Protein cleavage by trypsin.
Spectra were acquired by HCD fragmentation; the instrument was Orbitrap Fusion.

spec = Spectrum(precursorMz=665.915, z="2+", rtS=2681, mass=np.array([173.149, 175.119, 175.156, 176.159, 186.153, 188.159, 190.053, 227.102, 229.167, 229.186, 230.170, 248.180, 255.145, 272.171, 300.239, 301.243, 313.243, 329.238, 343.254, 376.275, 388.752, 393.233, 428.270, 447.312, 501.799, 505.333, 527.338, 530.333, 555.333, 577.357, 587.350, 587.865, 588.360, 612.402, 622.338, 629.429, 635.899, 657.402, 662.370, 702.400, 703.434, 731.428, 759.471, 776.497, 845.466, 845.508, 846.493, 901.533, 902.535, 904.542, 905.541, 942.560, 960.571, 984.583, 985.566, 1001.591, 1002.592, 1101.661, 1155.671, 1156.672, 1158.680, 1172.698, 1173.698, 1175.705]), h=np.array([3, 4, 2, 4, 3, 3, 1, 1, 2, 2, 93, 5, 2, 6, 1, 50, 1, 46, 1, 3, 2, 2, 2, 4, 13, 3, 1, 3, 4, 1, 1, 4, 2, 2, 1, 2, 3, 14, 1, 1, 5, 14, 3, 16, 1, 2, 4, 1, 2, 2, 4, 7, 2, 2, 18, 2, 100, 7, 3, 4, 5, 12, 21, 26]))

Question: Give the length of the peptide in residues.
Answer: The peptide has 7 residues.

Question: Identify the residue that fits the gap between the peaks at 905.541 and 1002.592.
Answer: gap=97.051; residue=proline (P); residue mass=97.053

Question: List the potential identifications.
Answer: (tmt)-VPEFK(tmt)PR - confident

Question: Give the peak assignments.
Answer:
* 175.119 = y1
* 272.171 = y2
* 629.429 = y3
* 776.497 = y4
* 388.752 = y4 2+
* 905.541 = y5
* 1002.592 = y6
* 501.799 = y6 2+
* 329.238 = b1
* 555.333 = b3
* 702.400 = b4
* 530.333 = b5 2+
* 255.145 = y2-NH3
* 612.402 = y3-NH3
* 759.471 = y4-NH3
* 984.583 = y6-H2O
* 985.566 = y6-NH3
* 301.243 = a1
* 527.338 = a3
* 657.402 = precursor-NH3 2+
* 227.102 = PE internal
* 505.333 = FK(tmt) internal
* 731.428 = PEFK(tmt) internal
* 230.170 = whole tag

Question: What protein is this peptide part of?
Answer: E1 ubiquitin-activating enzyme (Uba1, Q8T0L3), residues 931 to 937.